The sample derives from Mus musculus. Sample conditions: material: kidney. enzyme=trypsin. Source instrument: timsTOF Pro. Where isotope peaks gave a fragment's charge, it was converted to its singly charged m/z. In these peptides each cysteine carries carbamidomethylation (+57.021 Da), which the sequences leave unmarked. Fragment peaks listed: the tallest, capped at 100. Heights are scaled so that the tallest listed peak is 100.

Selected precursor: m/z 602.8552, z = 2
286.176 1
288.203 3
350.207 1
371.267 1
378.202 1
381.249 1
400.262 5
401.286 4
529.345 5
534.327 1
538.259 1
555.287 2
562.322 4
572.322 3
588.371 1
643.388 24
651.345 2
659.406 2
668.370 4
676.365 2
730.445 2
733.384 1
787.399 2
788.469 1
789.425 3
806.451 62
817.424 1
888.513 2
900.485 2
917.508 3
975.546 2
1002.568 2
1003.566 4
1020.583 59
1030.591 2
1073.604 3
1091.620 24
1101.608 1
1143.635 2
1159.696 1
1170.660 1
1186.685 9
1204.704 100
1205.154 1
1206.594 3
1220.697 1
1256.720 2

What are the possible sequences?
LAK[hydroxyisobutyryl]YNQILR, probability 0.90

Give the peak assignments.
internal AK[hydroxyisobutyryl] at 286.176 | y_2 at 288.203 | internal K[hydroxyisobutyryl]Y-CO at 350.207 | a_3 at 371.267 | internal K[hydroxyisobutyryl]Y at 378.202 | b_3-H2O at 381.249 | y_3 at 401.286 | y_4 at 529.345 | a_4 at 534.327 | b_4 at 562.322 | y_5 at 643.388 | b_5 at 676.365 | b_6-NH3 at 787.399 | y_6-NH3 at 789.425 | y_6 at 806.451 | b_7-NH3 at 900.485 | b_7 at 917.508 | y_7 at 1020.583 | b_8 at 1030.591 | y_8 at 1091.620 | prec at 1204.704

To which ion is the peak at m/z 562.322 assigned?
Assignment for m/z 562.322: b_4, i.e. the first 4 residues (LAKY), charge 1+.

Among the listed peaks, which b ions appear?
b4, b5, b7 and b8.

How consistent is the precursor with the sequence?
The m/z calculates to 602.8561, so the error is -1.4 ppm.